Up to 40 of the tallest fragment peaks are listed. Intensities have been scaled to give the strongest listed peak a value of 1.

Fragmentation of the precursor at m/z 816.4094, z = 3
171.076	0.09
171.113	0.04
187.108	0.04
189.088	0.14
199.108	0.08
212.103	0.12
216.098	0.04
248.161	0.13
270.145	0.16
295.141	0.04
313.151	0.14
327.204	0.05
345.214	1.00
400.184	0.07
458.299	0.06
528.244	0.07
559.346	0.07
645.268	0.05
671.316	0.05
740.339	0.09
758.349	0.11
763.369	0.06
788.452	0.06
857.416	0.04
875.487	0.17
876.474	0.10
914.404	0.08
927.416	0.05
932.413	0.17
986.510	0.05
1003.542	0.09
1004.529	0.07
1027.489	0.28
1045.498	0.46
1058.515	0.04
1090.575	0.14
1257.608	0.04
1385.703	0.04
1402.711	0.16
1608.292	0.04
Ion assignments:
248.161  y2 +TK
345.214  y3 +P
458.299  y4 +I
559.346  y5 +T
788.452  y7 +TQ
875.487  y8 +S
1003.542  y9 +Q
1090.575  y10 +S
1402.711  y13 +PNT
189.088  b2 +ST
932.413  b9
1045.498  b10 +L
327.204  y3-H2O
986.510  y9-NH3
1385.703  y13-NH3
171.076  b2-H2O
270.145  b3-H2O
914.404  b9-H2O
1027.489  b10-H2O
171.113  internal PT-CO
187.108  internal VS
199.108  internal PT
212.103  internal PN
216.098  internal NT
295.141  internal PNT-H2O
313.151  internal PNT
400.184  internal PNTS
528.244  internal PNTSQ
Candidate: STVSSTMHTLPNTSQSTQTIPTK (0.99)
Elemental formula: C101H171N29O39S
Calculated monoisotopic mass: 2446.2010 Da
Intensity explained: 85%
Cleavages seen: 11 of 22
Residues the ladder does not order: S1-T2, V3-T9, P11-T13, T17-Q18, T22-K23

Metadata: Organism: Schistosoma mansoni. Conditions of this sample: material: esophageal fragment; time: adult, 45 days after mouse infection. Proteins were digested with trypsin.